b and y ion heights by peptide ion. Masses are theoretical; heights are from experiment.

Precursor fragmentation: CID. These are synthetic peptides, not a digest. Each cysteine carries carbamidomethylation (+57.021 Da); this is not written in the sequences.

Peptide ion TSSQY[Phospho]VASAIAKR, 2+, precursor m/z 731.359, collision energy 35
303.214; 80 y2
358.724; 30 y7^2
374.251; 370 y3
404.178; 60 b4
408.259; 40 y8^2
487.335; 300 y4
529.773; 50 y9^2
558.372; 260 y5
593.803; 170 y10^2
637.319; 999 y11^2
645.404; 519 y6
647.207; 140 b5
680.835; 180 y12^2
716.441; 579 y7
746.276; 50 b6
815.510; 430 y8
817.313; 50 b7
904.345; 40 b8
975.382; 60 b9
1058.539; 300 y9
1088.466; 120 b10
1159.503; 50 b11
1186.598; 40 y10
1273.630; 40 y11
1287.598; 30 b12

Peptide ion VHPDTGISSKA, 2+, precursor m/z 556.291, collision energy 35
237.135; 370 b2
449.214; 20 b4
506.757; 60 y10^2
511.767; 30 b10^2
663.367; 30 y7
720.367; 20 b7
807.400; 10 b8
875.447; 999 y9
894.432; 20 b9

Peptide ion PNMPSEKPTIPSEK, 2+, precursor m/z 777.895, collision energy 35
276.155; 30 y2
343.143; 190 b3
363.187; 60 y3
440.196; 40 b4
441.213; 10 b8^2
460.240; 969 y4
514.785; 10 y9^2
527.228; 30 b5
558.301; 20 y10^2
573.324; 100 y5
606.827; 200 y11^2
640.321; 30 b12^2
656.271; 170 b6
672.347; 190 y12^2
674.372; 40 y6
704.842; 80 b13^2
729.369; 180 y13^2
771.425; 260 y7
784.366; 50 b7
881.419; 20 b8
899.520; 210 y8
982.466; 50 b9
1028.562; 40 y9
1095.550; 999 b10
1115.594; 70 y10
1192.603; 30 b11
1212.647; 829 y11
1279.635; 40 b12
1343.688; 60 y12
1408.678; 50 b13

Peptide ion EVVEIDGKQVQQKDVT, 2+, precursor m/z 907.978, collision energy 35
328.187; 20 b3
457.229; 130 b4
462.256; 80 y4
499.761; 10 b9^2
549.295; 10 b10^2
565.812; 40 y10^2
570.313; 90 b5
590.314; 60 y5
613.325; 20 b11^2
677.354; 30 b12^2
679.867; 60 y12^2
685.340; 230 b6
718.373; 100 y6
741.402; 40 b13^2
742.362; 40 b7
744.389; 90 y13^2
793.923; 170 y14^2
798.915; 929 b14^2
817.441; 100 y7
843.457; 40 y15^2
848.449; 999 b15^2
870.457; 50 b8
945.500; 40 y8
998.515; 90 b9
1073.595; 20 y9
1097.584; 220 b10
1130.616; 350 y10
1225.642; 180 b11
1245.643; 170 y11
1353.701; 130 b12
1358.727; 80 y12
1487.770; 20 y13

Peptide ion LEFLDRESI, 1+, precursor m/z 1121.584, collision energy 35
390.202; 30 b3
503.286; 30 b4
504.278; 589 y4
618.313; 30 b5
619.305; 40 y5
732.389; 60 y6
774.414; 230 b6
879.457; 939 y7
903.457; 160 b7
990.489; 140 b8
1008.500; 999 y8